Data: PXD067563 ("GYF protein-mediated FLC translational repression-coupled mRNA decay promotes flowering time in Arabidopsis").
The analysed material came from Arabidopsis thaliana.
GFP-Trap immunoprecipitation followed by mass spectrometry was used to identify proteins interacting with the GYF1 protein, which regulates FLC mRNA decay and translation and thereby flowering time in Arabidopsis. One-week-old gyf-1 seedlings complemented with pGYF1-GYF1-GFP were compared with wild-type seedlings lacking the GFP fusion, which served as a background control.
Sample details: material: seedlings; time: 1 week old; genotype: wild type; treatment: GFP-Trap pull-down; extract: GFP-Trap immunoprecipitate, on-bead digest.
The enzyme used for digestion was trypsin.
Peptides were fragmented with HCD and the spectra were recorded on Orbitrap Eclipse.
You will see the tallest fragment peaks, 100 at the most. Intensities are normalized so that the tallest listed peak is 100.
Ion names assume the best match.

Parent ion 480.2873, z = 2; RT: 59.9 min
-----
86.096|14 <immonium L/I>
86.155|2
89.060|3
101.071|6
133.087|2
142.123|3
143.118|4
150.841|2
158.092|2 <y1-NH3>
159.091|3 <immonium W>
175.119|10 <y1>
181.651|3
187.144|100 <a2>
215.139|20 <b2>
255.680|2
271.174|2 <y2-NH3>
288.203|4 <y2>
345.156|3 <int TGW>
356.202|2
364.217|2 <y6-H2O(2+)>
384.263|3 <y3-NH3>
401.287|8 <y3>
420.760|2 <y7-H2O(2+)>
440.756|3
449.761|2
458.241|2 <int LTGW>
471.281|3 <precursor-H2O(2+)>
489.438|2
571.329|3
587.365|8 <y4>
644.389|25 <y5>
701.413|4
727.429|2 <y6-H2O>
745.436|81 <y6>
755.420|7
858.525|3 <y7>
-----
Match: TLTGWLLR [almost certain]
Molecular formula: C45H74N12O11
Calculated monoisotopic mass: 958.5600 Da
Termini: one end was not made by the enzyme
Order not fixed by the main ion series: none